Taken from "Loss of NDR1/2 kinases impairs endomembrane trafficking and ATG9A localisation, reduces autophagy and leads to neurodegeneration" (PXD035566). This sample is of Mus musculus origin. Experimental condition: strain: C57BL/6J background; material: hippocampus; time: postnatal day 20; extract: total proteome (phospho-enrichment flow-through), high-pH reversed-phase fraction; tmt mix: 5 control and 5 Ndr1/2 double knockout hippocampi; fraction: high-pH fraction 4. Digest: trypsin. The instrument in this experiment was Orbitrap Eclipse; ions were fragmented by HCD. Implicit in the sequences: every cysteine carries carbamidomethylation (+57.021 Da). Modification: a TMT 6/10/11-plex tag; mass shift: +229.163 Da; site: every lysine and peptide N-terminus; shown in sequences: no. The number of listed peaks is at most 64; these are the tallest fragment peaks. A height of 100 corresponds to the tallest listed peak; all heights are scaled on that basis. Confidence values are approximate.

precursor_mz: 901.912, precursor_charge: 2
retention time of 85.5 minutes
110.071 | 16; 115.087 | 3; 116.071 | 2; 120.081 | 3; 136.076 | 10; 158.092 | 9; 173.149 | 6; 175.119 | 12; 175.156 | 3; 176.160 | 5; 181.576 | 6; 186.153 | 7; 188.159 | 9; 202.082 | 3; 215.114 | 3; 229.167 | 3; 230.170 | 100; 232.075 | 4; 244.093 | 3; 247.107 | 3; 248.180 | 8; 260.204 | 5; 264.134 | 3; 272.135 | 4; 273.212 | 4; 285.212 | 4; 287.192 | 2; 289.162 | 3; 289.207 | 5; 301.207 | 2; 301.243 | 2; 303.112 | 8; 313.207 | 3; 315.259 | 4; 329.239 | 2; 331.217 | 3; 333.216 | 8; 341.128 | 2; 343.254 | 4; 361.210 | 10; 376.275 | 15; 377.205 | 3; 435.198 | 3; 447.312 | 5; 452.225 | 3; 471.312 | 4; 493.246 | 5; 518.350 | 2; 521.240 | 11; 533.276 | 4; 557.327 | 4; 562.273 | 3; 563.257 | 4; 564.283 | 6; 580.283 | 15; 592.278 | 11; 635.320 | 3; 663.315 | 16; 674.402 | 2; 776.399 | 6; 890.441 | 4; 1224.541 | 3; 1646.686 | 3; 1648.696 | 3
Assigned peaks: y_1 +R at 175.119 | y_3 +GG at 289.162 | y_4 +Y at 452.225 | y_5 +Q at 580.283 | b_1 +M at 361.210 | b_2 +C at 521.240 | b_3 +A at 592.278 | b_4 +A at 663.315 | b_5 +L at 776.399 | b_6 +N at 890.441 | y_1-NH3 at 158.092 | y_2-NH3 at 215.114 | y_3-NH3 at 272.135 | y_4-NH3 at 435.198 | y_5-NH3 at 563.257 | a_1 at 333.216 | a_2 at 493.246 | a_3 at 564.283 | a_4 at 635.320 | int(CAA) at 303.112 | immonium Y at 136.076 | cleaved tag at 230.170
Candidates, best first:
* MCAALNSMDQYGGR 99%
Modified residues: only the fixed ones; Cleavages seen: 10 of 13; Organism: Mus musculus